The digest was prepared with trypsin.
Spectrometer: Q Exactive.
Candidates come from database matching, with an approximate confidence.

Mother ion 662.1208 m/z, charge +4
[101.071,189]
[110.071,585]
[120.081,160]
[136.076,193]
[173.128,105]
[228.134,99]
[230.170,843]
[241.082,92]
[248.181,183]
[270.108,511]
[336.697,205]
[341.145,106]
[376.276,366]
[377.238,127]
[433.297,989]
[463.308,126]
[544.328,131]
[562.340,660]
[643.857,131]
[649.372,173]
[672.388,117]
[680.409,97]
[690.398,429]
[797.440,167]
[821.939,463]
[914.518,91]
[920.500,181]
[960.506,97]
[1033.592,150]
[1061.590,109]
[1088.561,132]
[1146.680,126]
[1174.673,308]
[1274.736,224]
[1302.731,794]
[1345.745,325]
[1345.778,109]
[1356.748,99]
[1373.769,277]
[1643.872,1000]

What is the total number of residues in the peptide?
Residues: 19.

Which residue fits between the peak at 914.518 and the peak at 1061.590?
The residue matching the gap of 147.072 is phenylalanine (F), residue mass 147.068.

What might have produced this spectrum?
[+229.1629]-FFRPHFLQAPGDLTVQEGK[+229.1629]
Match confidence: 99%
Alternative assignments: none close

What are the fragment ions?
101.071: Q immonium | 110.071: H immonium | 120.081: F immonium | 228.134: internal VQ | 230.170: tag ion | 270.108: internal PGD | 336.697: y4-H2O 2+ | 341.145: internal APGD | 376.276: y1 | 377.238: b1 | 433.297: y2 | 544.328: y3-H2O | 562.340: y3 | 672.388: y4-H2O | 680.409: b3 | 690.398: y4 | 821.939: b12 2+ | 914.518: b5 | 1033.592: a6 | 1061.590: b6 | 1146.680: a7 | 1174.673: b7 | 1274.736: a8 | 1302.731: b8 | 1345.778: a9 | 1356.748: b9-NH3 | 1373.769: b9

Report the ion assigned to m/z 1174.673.
At m/z 1174.673: b7, corresponding to the first 7 residues (FFRPHFL), charge 1+.